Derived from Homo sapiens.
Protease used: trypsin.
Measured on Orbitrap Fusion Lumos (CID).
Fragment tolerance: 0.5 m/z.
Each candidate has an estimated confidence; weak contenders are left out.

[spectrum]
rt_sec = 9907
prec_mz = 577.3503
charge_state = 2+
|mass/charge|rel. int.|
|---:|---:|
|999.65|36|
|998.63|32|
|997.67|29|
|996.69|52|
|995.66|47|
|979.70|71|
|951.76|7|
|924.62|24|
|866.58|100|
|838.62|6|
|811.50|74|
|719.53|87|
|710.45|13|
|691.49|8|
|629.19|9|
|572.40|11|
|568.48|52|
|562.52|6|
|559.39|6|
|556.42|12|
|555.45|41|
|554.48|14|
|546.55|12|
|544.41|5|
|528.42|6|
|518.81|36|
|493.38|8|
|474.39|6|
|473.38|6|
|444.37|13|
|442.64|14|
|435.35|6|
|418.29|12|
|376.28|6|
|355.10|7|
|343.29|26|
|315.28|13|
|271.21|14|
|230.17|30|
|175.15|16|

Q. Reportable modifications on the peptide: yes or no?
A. Affirmative: a TMT 6/10/11-plex tag on the N-terminus.

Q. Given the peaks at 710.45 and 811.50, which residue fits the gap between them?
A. Peak-to-peak difference 101.05; matches threonine (T), residue mass 101.05.

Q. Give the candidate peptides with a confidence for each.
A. (tmt)-LTQFFLR, probability 99%

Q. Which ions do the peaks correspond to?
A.
y1 175.15
y3 435.35
y5 710.45
y6 811.50
b1 343.29
b2 444.37
b3 572.40
b4 719.53
b5 866.58
b6 979.70
y2-NH3 271.21
y3-NH3 418.29
b3-H2O 554.48
b3-NH3 555.45
a1 315.28
a3 544.41
a4 691.49
a5 838.62
a6 951.76
p-H2O++ 568.48
b3-NH3 iso1 556.42

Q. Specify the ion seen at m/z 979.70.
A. Identity of m/z 979.70: b6 - the first 6 residues (LTQFFL), charge 1+.